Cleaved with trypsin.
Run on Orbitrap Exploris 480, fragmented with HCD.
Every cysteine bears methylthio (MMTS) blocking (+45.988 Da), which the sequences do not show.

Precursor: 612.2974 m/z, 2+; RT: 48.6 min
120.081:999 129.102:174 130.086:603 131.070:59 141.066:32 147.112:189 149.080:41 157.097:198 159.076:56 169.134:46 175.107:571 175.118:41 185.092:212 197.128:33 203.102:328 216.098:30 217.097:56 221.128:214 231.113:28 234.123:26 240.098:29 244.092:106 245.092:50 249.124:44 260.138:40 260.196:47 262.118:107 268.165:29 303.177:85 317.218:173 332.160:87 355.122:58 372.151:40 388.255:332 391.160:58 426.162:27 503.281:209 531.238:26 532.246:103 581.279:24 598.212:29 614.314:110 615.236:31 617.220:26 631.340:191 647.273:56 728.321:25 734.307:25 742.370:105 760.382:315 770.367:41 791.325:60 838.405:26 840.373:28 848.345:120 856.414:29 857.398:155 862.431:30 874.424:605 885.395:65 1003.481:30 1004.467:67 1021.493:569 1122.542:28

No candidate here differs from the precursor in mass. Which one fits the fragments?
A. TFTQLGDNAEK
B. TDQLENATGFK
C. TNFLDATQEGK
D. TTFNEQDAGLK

Candidate D.

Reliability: very strong, 99%
Marked peaks: 120.081 = Imm-F, 129.102 = y1-H2O, 130.086 = y1-NH3, 147.112 = y1, 175.107 = a2, 185.092 = b2-H2O, 203.102 = b2, 216.098 = internal NE-CO, 221.128 = internal TF-CO, 231.113 = internal TF-H2O, 234.123 = internal FN-CO, 244.092 = internal NE, 249.124 = internal TF, 260.196 = y2, 262.118 = internal FN, 317.218 = y3, 332.160 = b3-H2O, 372.151 = internal NEQ, 388.255 = y4, 391.160 = internal FNE, 503.281 = y5, 614.314 = y6-NH3, 631.340 = y6, 742.370 = y7-H2O, 760.382 = y7, 856.414 = y8-H2O, 857.398 = y8-NH3, 874.424 = y8, 1003.481 = y9-H2O, 1004.467 = y9-NH3, 1021.493 = y9, 1122.542 = y10
Likely co-fragmented peptide: QEKPAEPVKPVALNVGGSDGGDGAR, 4+, precursor 612.82. Ions: 175.118 = y1, 303.177 = y3, 532.246 = y6, 647.273 = y7, 734.307 = y8, 791.325 = y9, 848.345 = y10